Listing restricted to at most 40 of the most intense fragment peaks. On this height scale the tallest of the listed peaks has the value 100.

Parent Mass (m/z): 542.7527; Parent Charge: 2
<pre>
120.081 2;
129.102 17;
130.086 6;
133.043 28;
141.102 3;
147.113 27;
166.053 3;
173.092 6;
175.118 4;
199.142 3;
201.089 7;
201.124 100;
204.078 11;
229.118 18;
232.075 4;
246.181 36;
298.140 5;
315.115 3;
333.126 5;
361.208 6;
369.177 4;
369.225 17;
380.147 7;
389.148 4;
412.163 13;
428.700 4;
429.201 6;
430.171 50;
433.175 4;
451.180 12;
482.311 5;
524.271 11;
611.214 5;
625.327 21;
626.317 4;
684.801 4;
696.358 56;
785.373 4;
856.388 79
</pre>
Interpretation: DLC[Carbamidomethyl]ATYDVK
Confidence: confident, 99%
Chemical formula: C46H73N11O17S | Theoretical neutral mass: 1083.4907 Da | Error: +0.2 ppm | Protein: Protein disulfide-isomerase A5 (LOC113493919, A0A7E5VHF2) | Location: 471-479 | Precursor neutral mass: 1083.491 Da
Peak identities:
y_1-H2O	129.102
y_1-NH3	130.086
Imm-C(cam)	133.043
y_1	147.113
int(AT)	173.092
a_2	201.124
b_2	229.118
int(C[Carbamidomethyl]A)	232.075
y_2	246.181
int(C[Carbamidomethyl]AT-H2O)	315.115
int(C[Carbamidomethyl]AT)	333.126
y_3	361.208
int(TYD)	380.147
b_3	389.148
y_7^2+	428.700
int(ATYD)	451.180
y_4	524.271
y_6	696.358
y_7	856.388

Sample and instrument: Species in the dataset: Spodoptera frugiperda and Trichoplusia ni. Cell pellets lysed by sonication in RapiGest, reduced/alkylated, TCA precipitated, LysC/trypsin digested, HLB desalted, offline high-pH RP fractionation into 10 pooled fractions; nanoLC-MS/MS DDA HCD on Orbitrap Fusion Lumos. Sample conditions: strain: High Five; material: cells; extract: tryptic peptides, high pH reversed-phase prefractionated; method: MaxQuant Andromeda peak list, HCD FTMS. The digesting enzyme was trypsin. The software merged each recognised isotope cluster into one peak at charge 1.